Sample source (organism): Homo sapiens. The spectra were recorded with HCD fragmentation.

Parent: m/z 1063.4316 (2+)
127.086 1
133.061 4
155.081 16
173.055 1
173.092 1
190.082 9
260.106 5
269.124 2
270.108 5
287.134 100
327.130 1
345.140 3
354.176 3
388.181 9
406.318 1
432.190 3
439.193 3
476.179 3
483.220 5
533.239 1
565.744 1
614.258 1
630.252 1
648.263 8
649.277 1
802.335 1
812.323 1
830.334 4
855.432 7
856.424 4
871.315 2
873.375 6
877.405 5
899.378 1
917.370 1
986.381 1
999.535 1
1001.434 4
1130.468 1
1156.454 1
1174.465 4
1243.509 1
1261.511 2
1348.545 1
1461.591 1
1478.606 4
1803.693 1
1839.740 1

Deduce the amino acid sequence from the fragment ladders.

With m/z 1063.4316 and charge 2+, the precursor has a neutral mass of 2124.849 Da.

Series: y; read from: C-terminus; start: water plus a proton (19.018):
y1 133.061: +114.043 = N
y2 190.082: +57.021 = G
y3 287.134: +97.052 = P
y4 388.181: +101.047 = T
y(n) 649.277: +261.096 = a mass that would fit C(+57.02) + T, or F + N, or M(+15.99) + N
y(n) 1478.606: +829.329 = unidentified residues
Last y ion to whole peptide (MH+): 647.25 = unidentified residues

Starting from a proton (1.007), the b series reads from the N-terminus:
b2 173.092: +172.085 = a mass that would fit A + T
b4 432.190: +259.098 = a mass that would fit C(+57.02) + V, or M + Q
b5 533.239: +101.049 = T
b6 648.263: +115.024 = D
b8 802.335: +154.072 = a mass that would fit G + P
b9 873.375: +71.040 = A
b10 1001.434: +128.059 = Q
b11 1130.468: +129.034 = E
b12 1261.511: +131.043 = M
b13 1348.545: +87.034 = S
b(n) 1839.740: +491.195 = unidentified residues
Spacing between the final b ion and MH+ minus water: 268.11 = a mass that would fit H + M

Across the two ladders, b 1348.545 to the complement of y 649.277: 129.04 = E

Result: [172.085][259.098]TD[154.072]AQEMSE[261.096]TPGN, incomplete where a mass is shown.

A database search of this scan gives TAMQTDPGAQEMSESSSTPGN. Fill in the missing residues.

TA accounts for the 172.085 gap (calc. 172.085).
MQ accounts for the 259.098 gap (calc. 259.099).
PG accounts for the 154.072 gap (calc. 154.074).
SSS accounts for the 261.096 gap (calc. 261.096).
Its calculated mass is 2124.858 Da, and the precursor gives 2124.849.

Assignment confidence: secure
Peak labels: 133.061 = y1; 155.081 = b2-H2O; 173.055 = y2-NH3; 173.092 = b2; 190.082 = y2; 260.106 = internal MQ; 269.124 = y3-H2O; 270.108 = y3-NH3; 287.134 = y3; 327.130 = internal QTD-H2O; 345.140 = internal QTD; 354.176 = internal PGAQ; 388.181 = y4; 432.190 = b4; 476.179 = internal MQTD; 483.220 = internal PGAQE; 533.239 = b5; 614.258 = internal PGAQEM; 630.252 = b6-H2O; 648.263 = b6; 649.277 = y7; 802.335 = b8; 873.375 = b9; 1001.434 = b10; 1130.468 = b11; 1243.509 = b12-H2O; 1261.511 = b12; 1348.545 = b13; 1461.591 = y15-NH3; 1478.606 = y15; 1839.740 = b18